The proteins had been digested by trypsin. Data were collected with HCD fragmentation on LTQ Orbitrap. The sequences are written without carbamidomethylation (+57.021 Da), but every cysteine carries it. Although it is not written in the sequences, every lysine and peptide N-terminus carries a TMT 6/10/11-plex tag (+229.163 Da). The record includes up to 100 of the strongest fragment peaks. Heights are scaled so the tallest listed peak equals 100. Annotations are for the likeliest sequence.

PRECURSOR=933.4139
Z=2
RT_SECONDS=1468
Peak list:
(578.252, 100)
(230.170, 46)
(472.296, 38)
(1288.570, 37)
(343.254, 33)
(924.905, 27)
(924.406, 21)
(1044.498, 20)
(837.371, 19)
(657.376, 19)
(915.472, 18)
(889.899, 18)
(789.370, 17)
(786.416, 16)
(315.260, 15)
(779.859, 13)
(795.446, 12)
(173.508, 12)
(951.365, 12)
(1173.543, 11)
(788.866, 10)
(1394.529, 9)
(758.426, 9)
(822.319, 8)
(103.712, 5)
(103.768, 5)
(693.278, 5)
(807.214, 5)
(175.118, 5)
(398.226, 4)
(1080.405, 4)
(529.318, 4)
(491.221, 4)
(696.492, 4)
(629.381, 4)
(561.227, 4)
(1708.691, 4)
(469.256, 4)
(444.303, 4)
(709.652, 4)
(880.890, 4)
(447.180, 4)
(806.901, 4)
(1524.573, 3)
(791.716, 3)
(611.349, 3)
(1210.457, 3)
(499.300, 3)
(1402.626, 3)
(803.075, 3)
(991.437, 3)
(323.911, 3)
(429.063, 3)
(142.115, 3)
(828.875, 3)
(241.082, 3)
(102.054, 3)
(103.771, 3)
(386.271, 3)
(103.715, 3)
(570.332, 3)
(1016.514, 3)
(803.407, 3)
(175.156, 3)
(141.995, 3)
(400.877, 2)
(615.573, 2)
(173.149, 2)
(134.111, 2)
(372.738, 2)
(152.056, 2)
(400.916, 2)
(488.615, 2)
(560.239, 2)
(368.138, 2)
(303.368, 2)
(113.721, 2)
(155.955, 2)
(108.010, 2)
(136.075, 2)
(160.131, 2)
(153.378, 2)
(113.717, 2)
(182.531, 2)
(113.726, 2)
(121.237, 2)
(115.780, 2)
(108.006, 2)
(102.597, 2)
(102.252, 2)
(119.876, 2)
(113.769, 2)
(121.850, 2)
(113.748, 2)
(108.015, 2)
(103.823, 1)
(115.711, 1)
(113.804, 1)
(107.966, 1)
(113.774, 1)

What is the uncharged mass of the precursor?
Mass (neutral) 1864.813 Da, computed as (m/z − 1.00728) × 2.

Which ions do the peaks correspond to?
578.252 (y5); 693.278 (y6 +D); 822.319 (y7 +E); 951.365 (y8 +E); 1080.405 (y9 +E); 1394.529 (y12 +GQE); 343.254 (b1 +L); 472.296 (b2 +E); 529.318 (b3 +G); 657.376 (b4 +Q); 786.416 (b5 +E); 1044.498 (b7 +EE); 1173.543 (b8 +E); 1288.570 (b9 +D); 1402.626 (b10 +N); 779.859 (b11^2+ +R); 837.371 (b12^2+ +D); 880.890 (b13^2+ +S); 447.180 (y4-NH3); 560.239 (y5-H2O); 561.227 (y5-NH3); 315.260 (a1); 444.303 (a2); 629.381 (a4); 758.426 (a5); 1016.514 (a7); 924.406 (precursor-H2O^2+); 924.905 (precursor-NH3^2+); 102.054 (Imm-E); 230.170 (tag ion)

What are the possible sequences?
- LEGQEEEEDNRDSS	secure

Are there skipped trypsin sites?
Yes: after R11 (1 in all).

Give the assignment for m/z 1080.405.
Ion: y9. m/z: 1080.405. Corresponds to the last 9 residues (EEEDNRDSS), charge 1+.